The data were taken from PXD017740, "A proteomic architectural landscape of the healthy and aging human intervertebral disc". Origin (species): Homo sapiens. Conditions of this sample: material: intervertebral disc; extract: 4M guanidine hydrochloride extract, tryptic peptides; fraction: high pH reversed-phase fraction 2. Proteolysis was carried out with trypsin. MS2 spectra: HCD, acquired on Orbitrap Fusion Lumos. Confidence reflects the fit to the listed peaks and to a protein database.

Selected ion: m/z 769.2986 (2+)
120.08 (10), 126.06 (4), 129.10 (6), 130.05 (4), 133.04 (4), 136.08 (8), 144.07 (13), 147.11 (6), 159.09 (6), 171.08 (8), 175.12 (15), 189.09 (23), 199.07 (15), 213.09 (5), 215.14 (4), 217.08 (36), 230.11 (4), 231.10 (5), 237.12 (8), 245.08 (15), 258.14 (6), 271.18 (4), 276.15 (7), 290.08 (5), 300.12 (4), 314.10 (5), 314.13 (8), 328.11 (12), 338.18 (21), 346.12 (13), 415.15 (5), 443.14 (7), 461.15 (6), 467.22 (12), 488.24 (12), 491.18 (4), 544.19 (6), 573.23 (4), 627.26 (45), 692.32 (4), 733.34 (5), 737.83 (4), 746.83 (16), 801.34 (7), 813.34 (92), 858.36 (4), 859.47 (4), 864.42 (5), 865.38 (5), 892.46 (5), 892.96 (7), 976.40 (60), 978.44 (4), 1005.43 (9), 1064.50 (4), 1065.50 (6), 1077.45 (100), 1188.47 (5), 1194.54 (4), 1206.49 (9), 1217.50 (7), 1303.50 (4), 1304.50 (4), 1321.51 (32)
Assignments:
ion	m/z
y(1)	175.12
y(2)	338.18
y(3)	467.22
y(4)	627.26
y(5)	813.34
y(6)	976.40
y(7)	1077.45
y(8)	1206.49
y(9)	1321.51
b(2)	217.08
b(4)	461.15
y(8)-18	1188.47
y(9)-18	1303.50
y(9)-17	1304.50
b(2)-18	199.07
b(3)-18	314.10
b(4)-18	443.14
b(5)-18	544.19
a(2)	189.09
Q[Deamidated]T-18 internal	213.09
Q[Deamidated]T internal	231.10
DQ[Deamidated] internal	245.08
C[Carbamidomethyl]E internal	290.08
TDQ[Deamidated]-18 internal	328.11
TDQ[Deamidated] internal	346.12
imm. C(cam)	133.04
imm. Y	136.08
imm. W	159.09
Likeliest peptide: N[Deamidated]TDQ[Deamidated]TYWC[Carbamidomethyl]EYR (0.98)
Chemical formula: C66H88N16O25S; Neutral mass: 1536.583 Da; Order taken from the database: N1-T2